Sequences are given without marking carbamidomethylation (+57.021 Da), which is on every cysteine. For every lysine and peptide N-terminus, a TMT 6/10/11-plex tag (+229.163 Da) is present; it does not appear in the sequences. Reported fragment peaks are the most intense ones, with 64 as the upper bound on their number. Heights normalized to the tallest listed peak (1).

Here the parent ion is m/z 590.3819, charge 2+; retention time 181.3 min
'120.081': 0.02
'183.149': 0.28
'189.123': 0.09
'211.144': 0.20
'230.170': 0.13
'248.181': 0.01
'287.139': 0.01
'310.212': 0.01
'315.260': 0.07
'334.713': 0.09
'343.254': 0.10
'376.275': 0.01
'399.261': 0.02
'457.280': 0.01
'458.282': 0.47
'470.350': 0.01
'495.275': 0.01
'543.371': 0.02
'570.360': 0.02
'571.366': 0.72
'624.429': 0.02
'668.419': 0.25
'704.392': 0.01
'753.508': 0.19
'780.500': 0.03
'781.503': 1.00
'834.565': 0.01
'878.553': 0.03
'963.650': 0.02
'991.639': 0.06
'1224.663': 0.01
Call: IDLPLPIVA
Chance of being right: 99%
Modified residues: only the fixed ones | Chemical formula: C54[13C]4H99N10[15N]O14 | Error: +1.3 ppm | Backbone bonds with an ion: 7 of 8 | Protein's organism: Homo sapiens | Measured neutral mass: 1178.749 Da | Peptide ends: one end was not made by the enzyme
Fragment assignments:
183.149 int(LP-CO)
189.123 y2
211.144 int(LP)
230.170 cleaved tag
310.212 int(PIV)
315.260 a1
343.254 b1
399.261 y4
458.282 b2
543.371 a3
571.366 b3
668.419 b4
753.508 a5
781.503 b5
878.553 b6
963.650 a7
991.639 b7

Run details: Sample organism: Homo sapiens. Sample details: material: lung tissue; clinical group: never-smoker lung adenocarcinoma without EGFR or ALK alteration; extract: tryptic peptides, high-pH reversed-phase fraction, global proteome; fraction: 15. Digested with trypsin. Setup: Q Exactive, HCD.